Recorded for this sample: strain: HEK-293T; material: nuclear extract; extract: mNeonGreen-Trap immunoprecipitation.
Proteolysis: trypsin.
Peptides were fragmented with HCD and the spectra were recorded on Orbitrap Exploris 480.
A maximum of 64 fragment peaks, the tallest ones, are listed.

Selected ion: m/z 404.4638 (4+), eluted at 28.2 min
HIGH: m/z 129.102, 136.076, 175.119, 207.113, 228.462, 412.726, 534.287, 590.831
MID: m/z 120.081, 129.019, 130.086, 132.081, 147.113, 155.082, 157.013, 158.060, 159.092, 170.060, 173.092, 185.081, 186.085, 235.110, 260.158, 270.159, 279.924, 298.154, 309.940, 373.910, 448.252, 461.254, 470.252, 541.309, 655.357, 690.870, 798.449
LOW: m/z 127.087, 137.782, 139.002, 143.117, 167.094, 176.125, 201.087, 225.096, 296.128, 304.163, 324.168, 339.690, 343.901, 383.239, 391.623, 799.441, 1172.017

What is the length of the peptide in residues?
Peptide length = 13 residues.

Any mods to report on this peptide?
No, none to report.

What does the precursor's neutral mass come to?
1613.826 Da; that is (m/z − 1.00728) times 4.

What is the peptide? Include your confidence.
AYAELKDLRNHER (0.99)

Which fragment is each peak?
* 136.076 = immonium Y
* 175.119 = y1
* 207.113 = a2
* 235.110 = b2
* 304.163 = y2
* 412.726 = y6++
* 534.287 = y8++
* 590.831 = y9++
* 655.357 = y10++
* 690.870 = y11++

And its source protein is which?
Zinc finger protein 668 (ZNF668, Q96K58), residues 204 to 216.

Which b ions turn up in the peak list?
b2.